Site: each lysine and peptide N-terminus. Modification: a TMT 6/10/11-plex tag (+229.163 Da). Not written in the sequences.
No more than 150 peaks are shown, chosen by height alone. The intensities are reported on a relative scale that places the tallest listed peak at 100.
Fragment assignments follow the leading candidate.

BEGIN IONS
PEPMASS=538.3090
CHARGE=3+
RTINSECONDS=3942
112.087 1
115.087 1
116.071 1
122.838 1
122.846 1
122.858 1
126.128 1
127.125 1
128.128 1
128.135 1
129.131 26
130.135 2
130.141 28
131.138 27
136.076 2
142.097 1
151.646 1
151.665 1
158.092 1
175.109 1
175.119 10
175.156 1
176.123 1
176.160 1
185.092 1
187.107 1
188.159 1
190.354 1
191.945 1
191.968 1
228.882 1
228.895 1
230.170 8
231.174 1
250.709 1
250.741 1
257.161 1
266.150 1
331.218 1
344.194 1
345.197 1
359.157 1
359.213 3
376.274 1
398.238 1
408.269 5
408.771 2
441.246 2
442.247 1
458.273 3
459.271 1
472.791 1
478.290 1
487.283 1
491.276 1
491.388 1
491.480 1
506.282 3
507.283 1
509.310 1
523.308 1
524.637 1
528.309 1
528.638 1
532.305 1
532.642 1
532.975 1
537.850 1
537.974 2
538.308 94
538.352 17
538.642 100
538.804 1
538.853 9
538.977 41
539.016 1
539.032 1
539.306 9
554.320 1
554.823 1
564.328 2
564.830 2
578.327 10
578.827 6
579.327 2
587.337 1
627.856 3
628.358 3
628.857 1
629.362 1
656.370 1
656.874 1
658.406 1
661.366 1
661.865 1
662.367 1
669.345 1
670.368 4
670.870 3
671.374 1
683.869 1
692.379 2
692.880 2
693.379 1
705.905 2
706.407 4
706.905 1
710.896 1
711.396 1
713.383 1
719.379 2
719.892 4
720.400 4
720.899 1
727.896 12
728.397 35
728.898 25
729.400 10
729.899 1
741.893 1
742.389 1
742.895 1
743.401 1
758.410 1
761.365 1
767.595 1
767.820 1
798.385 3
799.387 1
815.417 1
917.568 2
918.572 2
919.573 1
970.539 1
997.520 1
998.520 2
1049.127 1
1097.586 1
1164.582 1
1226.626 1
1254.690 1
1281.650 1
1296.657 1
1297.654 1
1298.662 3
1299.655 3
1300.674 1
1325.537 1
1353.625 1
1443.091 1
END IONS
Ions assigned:
Imm-R-NH3 112.09
reporter ion 126.13
reporter ion 127.13
reporter ion 128.13
reporter ion 128.14
reporter ion 129.13
reporter ion 130.14
reporter ion 130.14
reporter ion 131.14
Imm-Y 136.08
y1-NH3 158.09
y1 175.12
y1 13C 176.12
cleaved tag 230.17
cleaved tag 13C 231.17
y2-NH3 257.16
a1 331.22
y3-NH3 344.19
b1 359.21
y5 2+ 408.27
y5 2+ 13C 408.77
y4-NH3 441.25
y4-NH3 13C 442.25
y4 458.27
y6 2+ 472.79
a2 478.29
b2 506.28
b2 13C 507.28
p-H2O 3+ 532.31
p-H2O 3+ 13C 532.64
p-H2O 3+ 13C2 532.98
p 3+ 538.31
p 3+ 13C 538.64
p 3+ 13C2 538.98
p 3+ 13C3 539.31
y7 2+ 554.32
y7 2+ 13C 554.82
b5 2+ 578.33
b5 2+ 13C 578.83
b5 2+ 13C2 579.33
y8 2+ 627.86
y8 2+ 13C 628.36
y8 2+ 13C2 628.86
y8 2+ 13C3 629.36
b7-H2O 2+ 661.37
b3 669.35
b7 2+ 670.37
b7 2+ 13C 670.87
b7 2+ 13C2 671.37
b8-H2O 2+ 710.90
b8-H2O 2+ 13C 711.40
b4 798.39
b4 13C 799.39
Best match: EFYEKPSVR
Chance of being right: 0.99
Lower-ranked matches: none found
Modified residues: only the fixed ones; Calculated monoisotopic mass: 1611.9026 Da; Precursor mass error: +1.6 ppm; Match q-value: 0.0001; Source protein: Small ribosomal subunit protein bS21 (rpsU, A0A0D6UC46); Observed mass: 1611.905 Da; Residues the ladder does not order: P6-S7

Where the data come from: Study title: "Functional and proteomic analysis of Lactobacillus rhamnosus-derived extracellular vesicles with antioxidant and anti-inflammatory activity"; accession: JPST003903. Sample species: Lacticaseibacillus rhamnosus. The sample: strain: BS-Pro-8 (KCTC 15876BP); material: bacterial vesicles (extracellular vesicles and cell-derived vesicles, pooled); method: TMT 6-plex, nano-LC C18, Orbitrap Exploris 480; tmt channels: extracellular vesicles and cell-derived vesicles. Digestion of the proteins employed trypsin. Fragmentation was done with HCD.